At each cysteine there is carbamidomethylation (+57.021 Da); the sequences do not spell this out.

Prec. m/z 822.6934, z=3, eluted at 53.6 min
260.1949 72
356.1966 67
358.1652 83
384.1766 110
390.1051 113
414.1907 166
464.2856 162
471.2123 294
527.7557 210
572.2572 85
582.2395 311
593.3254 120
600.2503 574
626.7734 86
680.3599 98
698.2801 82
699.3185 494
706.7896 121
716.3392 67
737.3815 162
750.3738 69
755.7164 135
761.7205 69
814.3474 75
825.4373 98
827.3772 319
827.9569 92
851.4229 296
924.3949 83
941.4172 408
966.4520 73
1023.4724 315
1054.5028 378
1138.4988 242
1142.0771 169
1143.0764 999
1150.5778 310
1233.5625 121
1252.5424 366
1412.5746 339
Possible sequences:
1) (+26)-LDESEVQNLCNDGDNGSEGFIK (confidence 85%)
2) something else (confidence 15%)
Theoretical neutral mass: 2465.0653 Da; Precursor error: -2.8 ppm; Share of listed intensity explained: 68%; Backbone bonds with an ion: 17 of 21; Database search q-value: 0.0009; Protein: Kinetochore-associated protein KNL-2 homolog (KNL2, F4KCE9); Location: 243-264; Organism: Arabidopsis thaliana; Residues whose order the peaks leave open: L1-E3, G19-F20, I21-K22
Marked peaks: y2 at 260.1949, b3 at 384.1766, int(CND) at 390.1051, y4 at 464.2856, b4 at 471.2123, a5 at 572.2572, b5-H2O at 582.2395, y5 at 593.3254, b5 at 600.2503, y12^2+ at 626.7734, y6 at 680.3599, y13-NH3^2+ at 698.2801, b6 at 699.3185, y13^2+ at 706.7896, y7 at 737.3815, b7 at 827.3772, y8 at 851.4229, b8-NH3 at 924.3949, b8 at 941.4172, y9 at 966.4520, y10 at 1023.4724, b9 at 1054.5028, y11 at 1138.4988, y12 at 1252.5424, y13 at 1412.5746

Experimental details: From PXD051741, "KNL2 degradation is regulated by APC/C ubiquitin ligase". Sample: Arabidopsis thaliana. Conditions of this sample: extract: IgG bead affinity purification, in-gel tryptic digest. The peptides come from proteins digested with trypsin. The experiment used maXis as its mass spectrometer.